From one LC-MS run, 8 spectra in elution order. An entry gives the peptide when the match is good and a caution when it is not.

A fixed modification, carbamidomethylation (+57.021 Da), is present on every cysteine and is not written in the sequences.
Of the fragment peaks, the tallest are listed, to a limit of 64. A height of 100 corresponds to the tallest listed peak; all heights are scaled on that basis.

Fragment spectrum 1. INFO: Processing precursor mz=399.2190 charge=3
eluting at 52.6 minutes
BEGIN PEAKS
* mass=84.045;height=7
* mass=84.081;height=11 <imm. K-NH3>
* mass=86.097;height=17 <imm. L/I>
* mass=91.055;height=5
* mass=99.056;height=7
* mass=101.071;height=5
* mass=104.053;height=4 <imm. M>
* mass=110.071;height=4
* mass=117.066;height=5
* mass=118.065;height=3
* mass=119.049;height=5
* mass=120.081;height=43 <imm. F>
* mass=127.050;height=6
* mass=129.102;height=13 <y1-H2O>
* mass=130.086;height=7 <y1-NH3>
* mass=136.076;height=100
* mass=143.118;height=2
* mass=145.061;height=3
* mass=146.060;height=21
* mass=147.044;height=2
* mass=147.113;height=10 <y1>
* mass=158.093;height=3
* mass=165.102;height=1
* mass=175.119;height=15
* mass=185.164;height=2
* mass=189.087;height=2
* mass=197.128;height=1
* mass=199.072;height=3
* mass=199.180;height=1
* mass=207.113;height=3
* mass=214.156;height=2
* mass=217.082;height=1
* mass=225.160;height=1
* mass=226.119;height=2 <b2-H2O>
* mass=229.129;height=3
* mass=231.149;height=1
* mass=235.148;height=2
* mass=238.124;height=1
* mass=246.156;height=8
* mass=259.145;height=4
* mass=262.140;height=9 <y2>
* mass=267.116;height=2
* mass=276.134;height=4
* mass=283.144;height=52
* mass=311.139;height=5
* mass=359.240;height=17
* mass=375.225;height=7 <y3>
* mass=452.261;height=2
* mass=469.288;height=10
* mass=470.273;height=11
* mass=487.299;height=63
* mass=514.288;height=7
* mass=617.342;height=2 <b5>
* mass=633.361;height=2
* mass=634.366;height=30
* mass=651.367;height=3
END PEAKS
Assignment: KDLIM(+15.99)GFIDK
Probability correct: 0.30
Alternative assignments: another sequence or form (0.70)

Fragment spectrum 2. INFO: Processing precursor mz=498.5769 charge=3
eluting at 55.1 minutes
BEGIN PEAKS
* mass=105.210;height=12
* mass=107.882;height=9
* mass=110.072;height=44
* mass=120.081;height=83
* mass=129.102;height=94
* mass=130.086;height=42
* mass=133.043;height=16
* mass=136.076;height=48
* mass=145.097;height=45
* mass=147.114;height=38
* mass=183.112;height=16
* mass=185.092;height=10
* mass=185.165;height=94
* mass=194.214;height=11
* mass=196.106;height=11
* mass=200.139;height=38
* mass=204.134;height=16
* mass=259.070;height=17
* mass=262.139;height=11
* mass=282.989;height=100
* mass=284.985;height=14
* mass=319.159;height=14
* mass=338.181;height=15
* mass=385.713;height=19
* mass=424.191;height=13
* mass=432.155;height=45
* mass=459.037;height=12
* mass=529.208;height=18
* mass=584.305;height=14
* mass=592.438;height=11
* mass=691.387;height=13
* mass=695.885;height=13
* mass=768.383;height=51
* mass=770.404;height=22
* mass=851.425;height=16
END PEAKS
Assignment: unassigned

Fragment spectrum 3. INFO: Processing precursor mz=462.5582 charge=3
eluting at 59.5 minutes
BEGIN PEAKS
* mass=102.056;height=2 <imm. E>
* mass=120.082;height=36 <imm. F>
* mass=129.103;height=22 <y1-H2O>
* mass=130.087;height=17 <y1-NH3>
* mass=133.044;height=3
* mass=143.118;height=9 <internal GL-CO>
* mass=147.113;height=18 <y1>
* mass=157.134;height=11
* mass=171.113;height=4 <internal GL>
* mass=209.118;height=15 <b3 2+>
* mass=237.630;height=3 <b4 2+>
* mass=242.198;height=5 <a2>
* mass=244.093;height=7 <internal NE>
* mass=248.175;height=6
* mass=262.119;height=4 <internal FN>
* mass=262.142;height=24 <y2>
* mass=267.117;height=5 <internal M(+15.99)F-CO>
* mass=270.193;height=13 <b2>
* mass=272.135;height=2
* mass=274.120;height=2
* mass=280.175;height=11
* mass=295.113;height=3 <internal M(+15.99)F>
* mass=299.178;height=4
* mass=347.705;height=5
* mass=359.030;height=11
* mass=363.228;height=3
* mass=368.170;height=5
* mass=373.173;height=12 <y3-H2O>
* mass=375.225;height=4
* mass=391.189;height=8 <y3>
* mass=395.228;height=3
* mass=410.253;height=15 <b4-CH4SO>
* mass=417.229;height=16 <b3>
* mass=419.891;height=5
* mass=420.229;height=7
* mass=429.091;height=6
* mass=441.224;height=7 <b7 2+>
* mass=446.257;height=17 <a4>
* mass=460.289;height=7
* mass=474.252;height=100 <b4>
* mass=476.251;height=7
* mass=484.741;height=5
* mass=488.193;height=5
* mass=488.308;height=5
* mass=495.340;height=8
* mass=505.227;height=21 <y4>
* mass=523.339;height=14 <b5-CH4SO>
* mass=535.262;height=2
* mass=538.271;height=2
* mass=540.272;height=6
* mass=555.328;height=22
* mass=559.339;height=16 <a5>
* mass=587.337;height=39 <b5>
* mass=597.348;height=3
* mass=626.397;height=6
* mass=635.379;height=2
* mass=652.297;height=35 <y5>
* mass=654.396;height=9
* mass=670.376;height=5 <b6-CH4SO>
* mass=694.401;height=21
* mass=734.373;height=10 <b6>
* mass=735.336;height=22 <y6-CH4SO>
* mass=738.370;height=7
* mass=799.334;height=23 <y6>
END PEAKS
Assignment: RIM(+15.99)GLM(+15.99)FNEDK
Probability correct: 0.99
Calculated monoisotopic mass: 1384.6479 Da; Stretches of unproven order: R1-I2

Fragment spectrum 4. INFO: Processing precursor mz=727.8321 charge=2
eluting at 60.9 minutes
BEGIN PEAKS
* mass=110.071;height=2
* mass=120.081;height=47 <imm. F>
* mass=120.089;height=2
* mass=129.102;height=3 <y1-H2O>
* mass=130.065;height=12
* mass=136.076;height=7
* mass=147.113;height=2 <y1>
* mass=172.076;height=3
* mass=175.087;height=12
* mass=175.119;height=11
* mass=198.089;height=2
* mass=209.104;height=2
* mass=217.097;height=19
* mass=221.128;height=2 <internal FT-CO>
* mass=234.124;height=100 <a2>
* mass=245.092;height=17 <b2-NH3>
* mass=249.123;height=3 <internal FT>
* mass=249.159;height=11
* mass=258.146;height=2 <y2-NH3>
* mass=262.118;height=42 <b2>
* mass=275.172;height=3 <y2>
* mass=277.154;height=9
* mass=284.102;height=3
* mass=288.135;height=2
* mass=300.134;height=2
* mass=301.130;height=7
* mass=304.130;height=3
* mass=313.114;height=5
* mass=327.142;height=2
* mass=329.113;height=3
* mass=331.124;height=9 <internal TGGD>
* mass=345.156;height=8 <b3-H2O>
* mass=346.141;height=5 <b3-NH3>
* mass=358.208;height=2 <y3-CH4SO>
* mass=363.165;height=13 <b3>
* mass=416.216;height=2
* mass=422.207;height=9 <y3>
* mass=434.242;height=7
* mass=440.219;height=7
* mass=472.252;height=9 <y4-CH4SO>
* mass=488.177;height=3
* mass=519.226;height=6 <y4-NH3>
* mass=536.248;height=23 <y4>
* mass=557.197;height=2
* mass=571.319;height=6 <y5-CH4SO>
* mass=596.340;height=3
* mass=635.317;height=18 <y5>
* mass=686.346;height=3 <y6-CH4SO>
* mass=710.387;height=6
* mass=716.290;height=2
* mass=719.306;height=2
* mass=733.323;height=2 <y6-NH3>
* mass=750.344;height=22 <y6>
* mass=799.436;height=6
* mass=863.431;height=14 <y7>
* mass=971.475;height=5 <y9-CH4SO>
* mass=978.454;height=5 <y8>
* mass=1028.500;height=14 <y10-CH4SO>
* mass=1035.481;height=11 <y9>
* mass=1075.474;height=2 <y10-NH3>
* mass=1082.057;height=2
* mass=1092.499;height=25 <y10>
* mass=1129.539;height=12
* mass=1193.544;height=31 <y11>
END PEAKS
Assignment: NFTGGDLDVNM(+15.99)QK
Probability correct: 0.99
Calculated monoisotopic mass: 1453.6507 Da; Stretches of unproven order: N1-F2

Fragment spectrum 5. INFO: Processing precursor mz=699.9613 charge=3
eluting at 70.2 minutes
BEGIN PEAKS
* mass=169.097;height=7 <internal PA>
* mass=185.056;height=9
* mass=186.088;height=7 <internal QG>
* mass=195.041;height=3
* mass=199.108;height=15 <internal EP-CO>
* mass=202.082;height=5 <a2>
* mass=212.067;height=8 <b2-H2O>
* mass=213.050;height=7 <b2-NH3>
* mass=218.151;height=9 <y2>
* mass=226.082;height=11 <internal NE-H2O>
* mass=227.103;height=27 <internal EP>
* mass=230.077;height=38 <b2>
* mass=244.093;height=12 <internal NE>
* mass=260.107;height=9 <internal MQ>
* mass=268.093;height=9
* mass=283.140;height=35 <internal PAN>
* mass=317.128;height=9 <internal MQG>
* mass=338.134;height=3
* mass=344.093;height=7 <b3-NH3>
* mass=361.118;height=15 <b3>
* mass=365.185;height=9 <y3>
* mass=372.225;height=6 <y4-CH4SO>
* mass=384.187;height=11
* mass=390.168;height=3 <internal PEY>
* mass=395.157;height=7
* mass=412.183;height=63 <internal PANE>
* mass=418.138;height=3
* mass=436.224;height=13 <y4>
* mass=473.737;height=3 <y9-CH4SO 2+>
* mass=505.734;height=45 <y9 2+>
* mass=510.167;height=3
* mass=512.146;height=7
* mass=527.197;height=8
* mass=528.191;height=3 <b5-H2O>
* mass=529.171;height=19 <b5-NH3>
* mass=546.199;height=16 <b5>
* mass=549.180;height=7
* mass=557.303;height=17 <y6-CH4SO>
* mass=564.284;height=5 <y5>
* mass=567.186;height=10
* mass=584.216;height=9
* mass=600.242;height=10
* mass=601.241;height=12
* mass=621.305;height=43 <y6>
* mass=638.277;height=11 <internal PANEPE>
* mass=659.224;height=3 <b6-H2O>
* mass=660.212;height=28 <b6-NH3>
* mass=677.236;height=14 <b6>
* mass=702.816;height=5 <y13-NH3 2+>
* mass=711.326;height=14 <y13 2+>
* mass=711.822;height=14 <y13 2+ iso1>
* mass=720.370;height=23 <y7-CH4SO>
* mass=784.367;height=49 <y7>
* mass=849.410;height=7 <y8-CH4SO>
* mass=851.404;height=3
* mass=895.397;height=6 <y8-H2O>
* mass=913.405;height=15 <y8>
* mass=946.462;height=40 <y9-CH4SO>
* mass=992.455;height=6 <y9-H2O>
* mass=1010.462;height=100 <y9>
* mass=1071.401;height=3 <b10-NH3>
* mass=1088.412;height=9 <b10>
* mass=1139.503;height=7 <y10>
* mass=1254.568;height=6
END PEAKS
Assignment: DNMQGMPANEPEYGQAM(+15.99)AK
Probability correct: 0.99
Calculated monoisotopic mass: 2096.8602 Da; Stretches of unproven order: D1-N2, Q4-G5, P7-N9, A18-K19

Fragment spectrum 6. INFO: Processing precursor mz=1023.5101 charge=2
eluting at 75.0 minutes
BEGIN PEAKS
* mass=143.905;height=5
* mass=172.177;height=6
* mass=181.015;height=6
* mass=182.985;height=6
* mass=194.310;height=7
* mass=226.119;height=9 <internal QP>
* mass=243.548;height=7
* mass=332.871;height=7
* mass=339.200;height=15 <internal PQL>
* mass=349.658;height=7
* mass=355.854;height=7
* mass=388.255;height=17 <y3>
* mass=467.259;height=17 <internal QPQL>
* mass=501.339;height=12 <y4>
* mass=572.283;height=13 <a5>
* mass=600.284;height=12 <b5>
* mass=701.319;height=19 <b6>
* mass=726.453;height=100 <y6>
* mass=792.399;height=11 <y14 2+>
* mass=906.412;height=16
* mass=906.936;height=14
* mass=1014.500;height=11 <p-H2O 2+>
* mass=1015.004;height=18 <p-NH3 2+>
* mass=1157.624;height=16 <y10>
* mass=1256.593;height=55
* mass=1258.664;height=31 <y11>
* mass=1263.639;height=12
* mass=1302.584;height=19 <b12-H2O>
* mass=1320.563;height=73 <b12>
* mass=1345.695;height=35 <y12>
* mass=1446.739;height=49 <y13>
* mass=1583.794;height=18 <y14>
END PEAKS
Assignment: IEGYHTSTSESQPQLQLK
Probability correct: 0.90
Calculated monoisotopic mass: 2045.0065 Da; Stretches of unproven order: I1-Y4, S9-Q12, P13-Q14, Q16-K18

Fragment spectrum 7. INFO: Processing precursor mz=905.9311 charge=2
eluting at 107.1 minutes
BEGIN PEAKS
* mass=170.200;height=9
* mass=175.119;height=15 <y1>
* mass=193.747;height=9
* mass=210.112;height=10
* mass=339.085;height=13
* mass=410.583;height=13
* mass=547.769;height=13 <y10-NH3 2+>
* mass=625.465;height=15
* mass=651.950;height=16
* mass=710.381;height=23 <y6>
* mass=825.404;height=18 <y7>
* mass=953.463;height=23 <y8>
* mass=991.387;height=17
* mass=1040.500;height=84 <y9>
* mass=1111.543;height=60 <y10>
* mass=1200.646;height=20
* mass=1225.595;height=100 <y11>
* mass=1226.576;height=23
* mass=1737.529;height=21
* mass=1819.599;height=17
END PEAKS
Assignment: VDNSGLNASQDASTYIR
Probability correct: 0.90
Calculated monoisotopic mass: 1809.8493 Da; Stretches of unproven order: V1-L6, A12-I16

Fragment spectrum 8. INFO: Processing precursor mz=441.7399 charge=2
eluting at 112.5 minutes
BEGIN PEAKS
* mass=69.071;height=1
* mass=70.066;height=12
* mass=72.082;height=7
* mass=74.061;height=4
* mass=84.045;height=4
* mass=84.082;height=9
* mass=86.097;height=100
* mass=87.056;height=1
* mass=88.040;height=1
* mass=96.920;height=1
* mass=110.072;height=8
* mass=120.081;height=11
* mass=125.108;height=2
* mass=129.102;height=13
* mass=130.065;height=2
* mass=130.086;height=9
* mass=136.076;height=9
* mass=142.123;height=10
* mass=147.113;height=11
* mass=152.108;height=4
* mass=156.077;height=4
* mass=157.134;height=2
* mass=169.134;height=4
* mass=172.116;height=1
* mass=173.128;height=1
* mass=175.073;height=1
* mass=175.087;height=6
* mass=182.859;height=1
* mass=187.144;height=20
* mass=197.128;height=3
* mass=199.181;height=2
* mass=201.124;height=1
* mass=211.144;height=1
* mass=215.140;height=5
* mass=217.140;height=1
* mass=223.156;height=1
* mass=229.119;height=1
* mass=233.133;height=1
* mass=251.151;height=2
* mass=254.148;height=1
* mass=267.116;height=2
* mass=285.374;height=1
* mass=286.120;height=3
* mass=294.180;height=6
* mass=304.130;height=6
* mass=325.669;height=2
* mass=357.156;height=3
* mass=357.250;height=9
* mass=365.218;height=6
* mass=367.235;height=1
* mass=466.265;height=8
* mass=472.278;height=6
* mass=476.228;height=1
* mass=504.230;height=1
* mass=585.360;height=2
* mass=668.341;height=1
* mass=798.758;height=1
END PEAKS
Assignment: no confident match

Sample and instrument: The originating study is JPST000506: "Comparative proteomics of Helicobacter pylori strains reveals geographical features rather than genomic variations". Experimental condition: organism: Helicobacter pylori. Digestion: trypsin.